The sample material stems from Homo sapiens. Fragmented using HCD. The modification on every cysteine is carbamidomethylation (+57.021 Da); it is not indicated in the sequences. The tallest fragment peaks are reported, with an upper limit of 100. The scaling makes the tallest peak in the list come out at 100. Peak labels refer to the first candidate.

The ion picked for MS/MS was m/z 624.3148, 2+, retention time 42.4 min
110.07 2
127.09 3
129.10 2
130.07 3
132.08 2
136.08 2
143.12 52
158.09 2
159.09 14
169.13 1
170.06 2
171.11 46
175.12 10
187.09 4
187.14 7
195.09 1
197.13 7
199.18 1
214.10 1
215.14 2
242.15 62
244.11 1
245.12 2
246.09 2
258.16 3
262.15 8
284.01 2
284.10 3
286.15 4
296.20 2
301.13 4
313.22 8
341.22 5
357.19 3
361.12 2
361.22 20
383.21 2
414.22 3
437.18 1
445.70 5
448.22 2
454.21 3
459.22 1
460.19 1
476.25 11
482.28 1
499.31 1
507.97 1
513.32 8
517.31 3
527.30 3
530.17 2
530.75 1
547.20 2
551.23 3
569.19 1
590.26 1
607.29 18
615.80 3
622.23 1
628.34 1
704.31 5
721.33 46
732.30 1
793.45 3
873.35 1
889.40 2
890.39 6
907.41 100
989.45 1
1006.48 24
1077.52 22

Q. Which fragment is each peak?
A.
mz,ion
143.12,a2+
158.09,y1-NH3+
159.09,W immonium
171.11,b2+
175.12,y1+
242.15,b3+
245.12,y2-NH3+
246.09,internal NM
258.16,internal VW-CO
262.15,y2+
286.15,internal VW
301.13,internal WN
313.22,a4+
341.22,b4+
357.19,internal AVW
361.12,internal NMD
361.22,y3+
445.70,y7-NH3++
454.21,y7++
459.22,y4-NH3+
460.19,internal NMDV
476.25,y4+
499.31,a5+
527.30,b5+
530.75,y9-NH3++
590.26,y5-NH3+
607.29,y5+
615.80,prec-NH3++
704.31,y6-NH3+
721.33,y6+
889.40,y7-H2O+
890.39,y7-NH3+
907.41,y7+
989.45,y8-NH3+
1006.48,y8+
1077.52,y9+

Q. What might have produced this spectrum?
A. GIAVWNMDVSR (99%)